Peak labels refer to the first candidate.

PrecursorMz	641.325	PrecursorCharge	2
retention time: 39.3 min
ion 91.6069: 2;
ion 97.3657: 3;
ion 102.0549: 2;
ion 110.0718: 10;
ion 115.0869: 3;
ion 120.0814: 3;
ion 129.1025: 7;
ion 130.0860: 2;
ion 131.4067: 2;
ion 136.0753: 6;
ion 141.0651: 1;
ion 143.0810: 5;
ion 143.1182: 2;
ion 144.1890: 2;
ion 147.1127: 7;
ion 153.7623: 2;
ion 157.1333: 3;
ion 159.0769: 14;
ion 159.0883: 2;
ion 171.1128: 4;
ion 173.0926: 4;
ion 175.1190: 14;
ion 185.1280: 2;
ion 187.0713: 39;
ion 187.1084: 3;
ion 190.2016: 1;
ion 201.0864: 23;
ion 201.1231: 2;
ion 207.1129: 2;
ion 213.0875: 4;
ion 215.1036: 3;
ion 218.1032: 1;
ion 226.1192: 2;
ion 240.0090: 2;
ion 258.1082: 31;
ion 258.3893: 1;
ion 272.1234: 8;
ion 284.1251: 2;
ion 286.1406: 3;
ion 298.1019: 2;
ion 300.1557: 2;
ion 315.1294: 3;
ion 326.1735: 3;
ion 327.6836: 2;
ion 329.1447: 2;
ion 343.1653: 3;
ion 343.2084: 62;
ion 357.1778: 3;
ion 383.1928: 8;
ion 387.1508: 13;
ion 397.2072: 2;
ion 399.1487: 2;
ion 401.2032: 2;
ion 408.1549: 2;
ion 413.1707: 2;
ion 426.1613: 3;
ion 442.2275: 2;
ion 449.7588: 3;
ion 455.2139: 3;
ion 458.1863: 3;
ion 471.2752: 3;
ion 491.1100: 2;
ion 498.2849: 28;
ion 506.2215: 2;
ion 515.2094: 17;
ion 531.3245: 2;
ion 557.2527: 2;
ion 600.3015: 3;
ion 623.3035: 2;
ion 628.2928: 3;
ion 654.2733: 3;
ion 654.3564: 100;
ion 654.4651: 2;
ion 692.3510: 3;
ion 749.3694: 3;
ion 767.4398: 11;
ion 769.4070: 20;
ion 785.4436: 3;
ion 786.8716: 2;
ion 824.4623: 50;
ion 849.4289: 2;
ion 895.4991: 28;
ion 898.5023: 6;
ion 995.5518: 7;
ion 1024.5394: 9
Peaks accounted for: 654.36 (y6) | 343.21 (y3) | 824.46 (y8) | 187.07 (b2) | 258.11 (b3) | 895.50 (y9) | 201.09 (internal AE) | 515.21 (b6) | 175.12 (y1) | 159.08 (a2) | 387.15 (b4) | 767.44 (y7) | 1024.54 (y10) | 272.12 (internal AAE) | 383.19 (internal VDPA) | 143.08 (internal AA) | 173.09 (internal AE-CO) | 171.11 (internal GL) | 213.09 (internal DP) | 458.19 (b5) | 215.10 (internal VD) | 600.30 (a7) | 628.29 (b7) | 115.09 (internal AA-CO) | 187.11 (internal VD-CO) | 143.12 (internal GL-CO) | 329.14 (internal AEAG) | 284.13 (internal DPA) | 327.68 (y6 2+) | 102.05 (immonium E)
First choice: DAAEAGLPVDPAR
Probability correct: 0.99
Runners-up: none close
Calculated mass: 1280.6361 Da
Intensity explained: 71%
Bond coverage: 8 of 12
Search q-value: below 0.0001
Protein: Putative esterase (Pden_2565, A1B558)
Residues: 142-154
Precursor neutral mass: 1280.635 Da
Stretches of unproven order: D1-A2, P8-D10, P11-A12

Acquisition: Origin (species): Paracoccus denitrificans SD1. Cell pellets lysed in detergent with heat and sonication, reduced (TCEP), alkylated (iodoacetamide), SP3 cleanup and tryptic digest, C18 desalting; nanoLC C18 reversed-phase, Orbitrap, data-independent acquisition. Conditions of this sample: material: cells. The digest was prepared with trypsin. Instrument: Orbitrap Exploris 480, HCD.